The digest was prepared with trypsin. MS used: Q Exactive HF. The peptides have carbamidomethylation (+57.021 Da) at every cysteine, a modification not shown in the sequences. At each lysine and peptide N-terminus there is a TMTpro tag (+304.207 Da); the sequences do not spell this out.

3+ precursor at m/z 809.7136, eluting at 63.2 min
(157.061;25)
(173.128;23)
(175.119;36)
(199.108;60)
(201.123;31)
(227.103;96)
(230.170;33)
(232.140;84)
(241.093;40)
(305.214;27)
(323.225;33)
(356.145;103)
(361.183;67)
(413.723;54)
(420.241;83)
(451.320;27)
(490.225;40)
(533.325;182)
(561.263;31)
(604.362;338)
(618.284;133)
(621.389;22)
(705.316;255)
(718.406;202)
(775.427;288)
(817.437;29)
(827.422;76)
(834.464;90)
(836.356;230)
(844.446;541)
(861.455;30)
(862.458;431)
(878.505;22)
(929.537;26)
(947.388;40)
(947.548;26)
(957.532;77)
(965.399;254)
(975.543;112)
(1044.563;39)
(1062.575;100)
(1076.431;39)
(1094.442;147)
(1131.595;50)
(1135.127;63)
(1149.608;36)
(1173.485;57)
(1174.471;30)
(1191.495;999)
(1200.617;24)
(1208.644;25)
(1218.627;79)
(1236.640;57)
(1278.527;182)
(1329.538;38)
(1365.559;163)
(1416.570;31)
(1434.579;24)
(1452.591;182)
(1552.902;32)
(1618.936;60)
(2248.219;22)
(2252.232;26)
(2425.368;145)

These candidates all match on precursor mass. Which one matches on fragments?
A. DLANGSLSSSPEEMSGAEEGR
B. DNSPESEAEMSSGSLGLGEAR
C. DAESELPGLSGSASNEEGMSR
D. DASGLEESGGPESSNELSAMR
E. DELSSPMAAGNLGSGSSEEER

Option A. b and y ions that find a matching peak: 24 for A, 2 for B, 2 for C, 2 for D and 2 for E.

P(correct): 0.99
Marked peaks: internal-SL-CO (173.128); y1 (175.119); internal-PE-CO (199.108); internal-SL (201.123); internal-PE (227.103); y2 (232.140); cleaved tag (305.214); internal-PEE (356.145); y3 (361.183); b1 (420.241); y4 (490.225); b2 (533.325); y5 (561.263); b3 (604.362); y6 (618.284); y7 (705.316); b4 (718.406); b5 (775.427); a6 (834.464); y8 (836.356); b6-H2O (844.446); b6 (862.458); y9-H2O (947.388); a7 (947.548); b7-H2O (957.532); y9 (965.399); b7 (975.543); b8-H2O (1044.563); b8 (1062.575); y10-H2O (1076.431); y10 (1094.442); b9-H2O (1131.595); b9 (1149.608); y11-H2O (1173.485); y11-NH3 (1174.471); y11 (1191.495); a10 (1208.644); b10-H2O (1218.627); b10 (1236.640); y12 (1278.527); y13 (1365.559); y14-H2O (1434.579); y14 (1452.591)